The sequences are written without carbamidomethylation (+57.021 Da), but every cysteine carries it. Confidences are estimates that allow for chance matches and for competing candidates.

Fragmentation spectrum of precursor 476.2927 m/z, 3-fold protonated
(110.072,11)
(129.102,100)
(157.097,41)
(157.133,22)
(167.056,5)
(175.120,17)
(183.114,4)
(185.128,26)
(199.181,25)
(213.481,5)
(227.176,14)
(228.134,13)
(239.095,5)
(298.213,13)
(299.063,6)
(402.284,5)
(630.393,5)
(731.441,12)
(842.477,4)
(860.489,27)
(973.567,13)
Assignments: 129.102 a2 | 157.097 b2 | 157.133 int AL-CO | 175.120 y1 | 185.128 int AL | 199.181 int LL-CO | 227.176 int LL | 228.134 b3 | 298.213 int ALL | 402.284 y3 | 630.393 y5 | 731.441 y6 | 842.477 y7-H2O | 860.489 y7 | 973.567 y8
Proposed peptide: GVALLIETIDKVR (confidence 0.99)
Molecular formula: C64H115N17O19; Theoretical neutral mass: 1425.8555 Da; Precursor mass error: +0.5 ppm; Backbone bonds with an ion: 8 of 12; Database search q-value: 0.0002; Observed mass: 1425.856 Da

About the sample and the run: The biological material was derived from Microbacterium sp. Conditions of this sample: strain: HG3. Protease for the digest: trypsin. The instrument was Q Exactive HF.